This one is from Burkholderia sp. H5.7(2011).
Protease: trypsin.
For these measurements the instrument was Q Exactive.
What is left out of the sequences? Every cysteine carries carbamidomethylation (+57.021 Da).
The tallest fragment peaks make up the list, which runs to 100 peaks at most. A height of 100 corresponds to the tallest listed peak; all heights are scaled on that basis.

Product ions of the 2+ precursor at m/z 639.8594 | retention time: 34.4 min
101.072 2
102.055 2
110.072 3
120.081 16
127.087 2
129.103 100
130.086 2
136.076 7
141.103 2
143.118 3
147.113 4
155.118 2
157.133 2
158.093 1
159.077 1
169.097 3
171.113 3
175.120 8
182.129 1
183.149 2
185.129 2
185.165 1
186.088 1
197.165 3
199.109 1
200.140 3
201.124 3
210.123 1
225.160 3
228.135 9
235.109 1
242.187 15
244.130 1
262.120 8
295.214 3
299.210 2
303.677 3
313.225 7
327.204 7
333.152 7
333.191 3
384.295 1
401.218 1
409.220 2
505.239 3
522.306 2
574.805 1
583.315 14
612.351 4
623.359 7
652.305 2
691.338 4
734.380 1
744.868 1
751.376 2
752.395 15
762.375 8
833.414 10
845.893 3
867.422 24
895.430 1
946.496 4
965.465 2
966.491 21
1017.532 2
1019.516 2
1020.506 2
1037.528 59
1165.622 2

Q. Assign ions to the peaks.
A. imm. E (102.055) | imm. F (120.081) | internal AV-CO (143.118) | y(1)-NH3+ (158.093) | internal AV (171.113) | y(1)+ (175.120) | internal KA (200.140) | internal LS (201.124) | b(2)-NH3+ (225.160) | internal SF (235.109) | b(2)+ (242.187) | b(3)-H2O+ (295.214) | internal KAV (299.210) | b(3)+ (313.225) | y(3)+ (409.220) | y(4)+ (522.306) | y(10)-NH3++ (574.805) | y(10)++ (583.315) | y(6)-H2O+ (734.380) | y(6)+ (752.395) | y(7)+ (867.422) | y(8)+ (966.491) | y(9)-H2O+ (1019.516) | y(9)-NH3+ (1020.506) | y(9)+ (1037.528) | y(10)+ (1165.622)

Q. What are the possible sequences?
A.
1. LKAVDETLSFR (firm)